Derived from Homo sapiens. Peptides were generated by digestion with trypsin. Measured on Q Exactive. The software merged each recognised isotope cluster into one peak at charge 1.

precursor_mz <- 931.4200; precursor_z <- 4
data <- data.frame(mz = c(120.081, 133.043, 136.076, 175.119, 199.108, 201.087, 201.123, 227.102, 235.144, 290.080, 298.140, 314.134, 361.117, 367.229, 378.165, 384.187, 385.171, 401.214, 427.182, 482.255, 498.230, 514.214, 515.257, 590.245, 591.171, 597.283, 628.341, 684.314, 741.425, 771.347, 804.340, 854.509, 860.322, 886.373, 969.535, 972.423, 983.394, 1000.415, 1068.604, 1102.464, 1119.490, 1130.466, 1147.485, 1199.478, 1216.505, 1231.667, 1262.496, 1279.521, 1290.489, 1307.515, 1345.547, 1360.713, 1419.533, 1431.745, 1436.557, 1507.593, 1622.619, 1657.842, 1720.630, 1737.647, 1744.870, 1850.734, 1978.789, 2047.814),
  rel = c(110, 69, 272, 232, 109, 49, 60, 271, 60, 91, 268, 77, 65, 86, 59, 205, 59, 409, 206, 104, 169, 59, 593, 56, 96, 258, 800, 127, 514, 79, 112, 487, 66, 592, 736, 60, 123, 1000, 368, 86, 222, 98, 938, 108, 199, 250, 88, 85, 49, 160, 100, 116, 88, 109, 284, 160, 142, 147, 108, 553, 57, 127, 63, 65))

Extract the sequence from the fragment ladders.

The precursor ion (m/z 931.4200, charge 4+) has a neutral mass of 3721.651 Da.

y series | from C-terminus | start H2O + H+ (19.018):
y1 175.119: +156.101 = R
y3 401.214: +226.095 = a gap consistent with E + P
y4 515.257: +114.043 = N
y5 628.341: +113.084 = L/I
y6 741.425: +113.084 = L/I
y7 854.509: +113.084 = L/I
y8 969.535: +115.026 = D
y9 1068.604: +99.069 = V
y10 1231.667: +163.063 = Y
y11 1360.713: +129.046 = E
y12 1431.745: +71.032 = A
y14 1657.842: +226.097 = a gap consistent with E + P
y15 1744.870: +87.028 = S
Remainder from the last y ion to MH+: 1977.79 = an open gap

Here is the b series, read from the N-terminus and starting from a proton (1.007):
b1 367.229: +366.222 = H with the terminal +229.16
b2 482.255: +115.026 = D
b3 597.283: +115.028 = D
b4 684.314: +87.031 = S
b5 771.347: +87.033 = S
b6 886.373: +115.026 = D
b7 1000.415: +114.042 = N
b8 1147.485: +147.070 = F
b9 1307.515: +160.030 = C(+57.02)
b10 1436.557: +129.042 = E
b11 1507.593: +71.036 = A
b12 1622.619: +115.026 = D
b13 1737.647: +115.028 = D
b14 1850.734: +113.087 = L/I
b15 1978.789: +128.055 = Q

The steps fix [TMT6plex]-HDDSSDNFC[Carbamidomethyl]EADDLQS[226.097 Da]AEYVDLLLN[226.095 Da]R, where a mass stands for residues that they leave open. Any L could be I.

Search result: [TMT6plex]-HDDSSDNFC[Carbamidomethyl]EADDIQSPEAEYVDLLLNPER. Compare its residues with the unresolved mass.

Gap 226.097 -> PE (226.095)
Gap 226.095 -> PE (226.095)
Its calculated mass is 3721.653 Da, and the precursor gives 3721.651.

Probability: 99%
Peak annotations:
175.119	y1
401.214	y3
515.257	y4
628.341	y5
741.425	y6
854.509	y7
969.535	y8
1068.604	y9
1231.667	y10
1360.713	y11
1431.745	y12
1657.842	y14
1744.870	y15
367.229	b1
482.255	b2
597.283	b3
684.314	b4
771.347	b5
886.373	b6
1000.415	b7
1147.485	b8
1307.515	b9
1436.557	b10
1507.593	b11
1622.619	b12
1737.647	b13
1850.734	b14
1978.789	b15
384.187	y3-NH3
498.230	y4-NH3
983.394	b7-NH3
1130.466	b8-NH3
1290.489	b9-NH3
1419.533	b10-NH3
1720.630	b13-NH3
860.322	b13-H2O++
2047.814	b16-H2O
972.423	a7
1119.490	a8
1279.521	a9
199.108	internal-PE-CO
201.087	internal-EA
227.102	internal-PE
290.080	internal-C[Carbamidomethyl]E
298.140	internal-PEA
314.134	internal-SPE
361.117	internal-C[Carbamidomethyl]EA
378.165	internal-YVD
385.171	internal-SPEA
427.182	internal-PEAE
590.245	internal-PEAEY
120.081	F immonium
133.043	C(cam) immonium
136.076	Y immonium